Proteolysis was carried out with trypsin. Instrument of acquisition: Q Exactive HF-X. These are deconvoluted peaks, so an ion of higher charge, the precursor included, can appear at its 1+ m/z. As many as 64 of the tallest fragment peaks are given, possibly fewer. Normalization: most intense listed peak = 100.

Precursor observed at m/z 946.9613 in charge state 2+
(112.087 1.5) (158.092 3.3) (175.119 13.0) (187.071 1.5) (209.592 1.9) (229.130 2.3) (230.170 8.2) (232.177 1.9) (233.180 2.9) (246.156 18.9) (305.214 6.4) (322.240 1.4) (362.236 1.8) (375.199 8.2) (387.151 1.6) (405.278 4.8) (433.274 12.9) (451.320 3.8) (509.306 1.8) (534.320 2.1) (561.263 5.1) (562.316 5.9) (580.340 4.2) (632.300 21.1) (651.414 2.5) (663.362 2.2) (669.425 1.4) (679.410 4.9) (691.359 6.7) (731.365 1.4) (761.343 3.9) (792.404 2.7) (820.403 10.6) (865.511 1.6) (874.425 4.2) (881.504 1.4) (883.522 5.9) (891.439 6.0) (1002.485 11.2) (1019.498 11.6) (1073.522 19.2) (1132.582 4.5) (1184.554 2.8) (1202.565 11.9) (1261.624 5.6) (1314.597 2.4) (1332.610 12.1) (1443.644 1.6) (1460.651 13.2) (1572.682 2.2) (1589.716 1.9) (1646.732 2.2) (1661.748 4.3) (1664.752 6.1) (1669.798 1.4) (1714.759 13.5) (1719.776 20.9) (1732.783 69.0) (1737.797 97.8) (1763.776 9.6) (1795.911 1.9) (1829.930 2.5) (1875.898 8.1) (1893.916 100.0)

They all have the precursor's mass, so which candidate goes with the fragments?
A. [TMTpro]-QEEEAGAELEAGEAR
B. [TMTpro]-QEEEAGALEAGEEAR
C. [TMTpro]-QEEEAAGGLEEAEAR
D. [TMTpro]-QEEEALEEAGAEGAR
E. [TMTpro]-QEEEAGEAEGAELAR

B; [TMTpro]-QEEEAGALEAGEEAR.

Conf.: secure, 99%
Fragment matches: 112.087 is immonium R-NH3; 158.092 is y1-NH3; 175.119 is y1; 229.130 is y2-NH3; 246.156 is y2; 305.214 is cleaved tag; 375.199 is y3; 387.151 is internal-EEAG; 405.278 is a1; 433.274 is b1; 534.320 is a2; 561.263 is y5; 562.316 is b2; 632.300 is y6; 663.362 is a3; 691.359 is b3; 761.343 is y7; 792.404 is a4; 820.403 is b4; 874.425 is y8; 891.439 is b5; 1002.485 is y10; 1019.498 is b7; 1073.522 is y11; 1132.582 is b8; 1184.554 is y12-H2O; 1202.565 is y12; 1261.624 is b9; 1460.651 is y14